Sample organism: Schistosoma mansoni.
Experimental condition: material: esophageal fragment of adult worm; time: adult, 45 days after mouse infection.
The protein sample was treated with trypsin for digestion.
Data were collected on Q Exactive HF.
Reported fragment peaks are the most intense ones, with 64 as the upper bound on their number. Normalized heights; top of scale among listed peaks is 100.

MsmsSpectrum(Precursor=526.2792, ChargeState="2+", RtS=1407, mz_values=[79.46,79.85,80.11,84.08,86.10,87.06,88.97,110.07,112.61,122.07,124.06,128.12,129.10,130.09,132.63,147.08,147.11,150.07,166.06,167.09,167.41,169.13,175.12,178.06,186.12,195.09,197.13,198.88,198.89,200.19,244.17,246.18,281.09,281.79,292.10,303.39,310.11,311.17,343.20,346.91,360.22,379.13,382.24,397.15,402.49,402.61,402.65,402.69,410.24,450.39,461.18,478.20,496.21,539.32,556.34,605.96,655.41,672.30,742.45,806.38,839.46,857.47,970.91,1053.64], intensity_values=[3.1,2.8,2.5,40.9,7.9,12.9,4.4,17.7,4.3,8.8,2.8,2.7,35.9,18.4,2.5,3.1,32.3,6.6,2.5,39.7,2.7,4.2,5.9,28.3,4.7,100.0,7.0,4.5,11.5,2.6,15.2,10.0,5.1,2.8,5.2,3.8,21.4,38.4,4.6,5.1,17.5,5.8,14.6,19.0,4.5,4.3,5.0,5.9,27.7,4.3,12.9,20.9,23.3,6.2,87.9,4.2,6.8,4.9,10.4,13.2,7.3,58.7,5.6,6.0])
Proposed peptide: GHDSVPVNVK
Estimated confidence: confident, 99%
Lower-ranked matches: -
Mods: none | Cleavages seen: 7 of 9 | Observed mass: 1050.544 Da | Order not shown by the fragments: G1-H2, P6-V7
Peak labels: 84.08: imm K-NH3, 87.06: imm N, 110.07: imm H, 129.10: y1-H2O, 130.09: y1-NH3, 147.11: y1, 167.09: a2, 169.13: VP-CO internal, 195.09: b2, 197.13: VP internal, 246.18: y2, 292.10: b3-H2O, 310.11: b3, 311.17: PVN internal, 343.20: y3-NH3, 360.22: y3, 379.13: b4-H2O, 397.15: b4, 410.24: VPVN internal, 478.20: b5-H2O, 496.21: b5, 539.32: y5-NH3, 556.34: y5, 655.41: y6, 742.45: y7, 806.38: b8, 839.46: y8-H2O, 857.47: y8